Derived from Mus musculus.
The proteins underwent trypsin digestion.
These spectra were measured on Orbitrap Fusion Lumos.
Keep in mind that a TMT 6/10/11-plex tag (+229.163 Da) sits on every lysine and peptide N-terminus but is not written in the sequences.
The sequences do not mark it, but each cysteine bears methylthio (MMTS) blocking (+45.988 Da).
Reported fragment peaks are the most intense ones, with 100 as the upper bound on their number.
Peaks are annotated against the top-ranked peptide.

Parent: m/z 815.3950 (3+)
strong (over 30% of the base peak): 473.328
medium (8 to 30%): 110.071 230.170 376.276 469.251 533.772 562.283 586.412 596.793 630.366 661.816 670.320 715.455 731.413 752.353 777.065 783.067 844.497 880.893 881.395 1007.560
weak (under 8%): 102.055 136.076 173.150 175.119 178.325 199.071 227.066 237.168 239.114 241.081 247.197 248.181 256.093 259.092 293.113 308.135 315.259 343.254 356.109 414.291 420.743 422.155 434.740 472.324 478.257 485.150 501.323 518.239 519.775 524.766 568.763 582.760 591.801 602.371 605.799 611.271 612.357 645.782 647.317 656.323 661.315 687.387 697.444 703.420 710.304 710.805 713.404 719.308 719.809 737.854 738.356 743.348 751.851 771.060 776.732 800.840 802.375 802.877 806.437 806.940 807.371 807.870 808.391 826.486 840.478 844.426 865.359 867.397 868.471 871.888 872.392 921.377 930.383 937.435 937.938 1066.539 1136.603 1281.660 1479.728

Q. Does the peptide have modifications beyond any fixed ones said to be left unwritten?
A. Yes, the following: phosphorylation on S7.

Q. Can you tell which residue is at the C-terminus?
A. Lysine, i.e. K.

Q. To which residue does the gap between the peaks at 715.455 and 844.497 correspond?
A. The interval measures 129.042 and matches glutamate (E), residue mass 129.043.

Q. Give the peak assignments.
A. 376.276 [y1 +K], 473.328 [y2 +P], 237.168 [y2²⁺], 586.412 [y3 +L], 715.455 [y4 +E], 844.497 [y5 +E], 1007.560 [y6 +Y], 1136.603 [y7 +E], 343.254 [b1 +I], 414.291 [b2 +A], 501.323 [b3 +S], 630.366 [b4 +E], 731.413 [b5 +T], 868.471 [b6 +H], 434.740 [b6²⁺], 518.239 [b7²⁺ +S[Phospho]], 582.760 [b8²⁺ +E], 611.271 [b9²⁺ +G], 719.308 [b11²⁺ +SE], 800.840 [b12²⁺ +Y], 865.359 [b13²⁺ +E], 697.444 [y4-H2O], 826.486 [y5-H2O], 808.391 [y12-H3PO4²⁺], 612.357 [b4-H2O], 713.404 [b5-H2O], 469.251 [b7-H3PO4²⁺], 1066.539 [b8-H3PO4], 533.772 [b8-H3PO4²⁺], 562.283 [b9-H3PO4²⁺], 605.799 [b10-H3PO4²⁺], 645.782 [b10-H2O²⁺], 670.320 [b11-H3PO4²⁺], 710.304 [b11-H2O²⁺], 751.851 [b12-H3PO4²⁺], 880.893 [b14-H3PO4²⁺], 937.435 [b15-H3PO4²⁺], 315.259 [a1], 602.371 [a4], 703.420 [a5], 840.478 [a6], 239.114 [internal-TH], 241.081 [internal-EE-H2O], 259.092 [internal-EE], 293.113 [internal-EY], 422.155 [internal-EYE], 102.055 [E immonium], 110.071 [H immonium], 136.076 [Y immonium], 230.170 [whole tag], 710.805 [b11-H2O²⁺ isotope], 719.809 [b11²⁺ isotope], 752.353 [b12-H3PO4²⁺ isotope], 881.395 [b14-H3PO4²⁺ isotope], 937.938 [b15-H3PO4²⁺ isotope]

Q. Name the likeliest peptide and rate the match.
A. IASETHS[Phospho]EGSEYEELPK
ID confidence: high

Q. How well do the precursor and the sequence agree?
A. Referenced to the computed m/z of 815.3927, the error is +2.9 ppm.

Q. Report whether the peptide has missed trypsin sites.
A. No site was missed.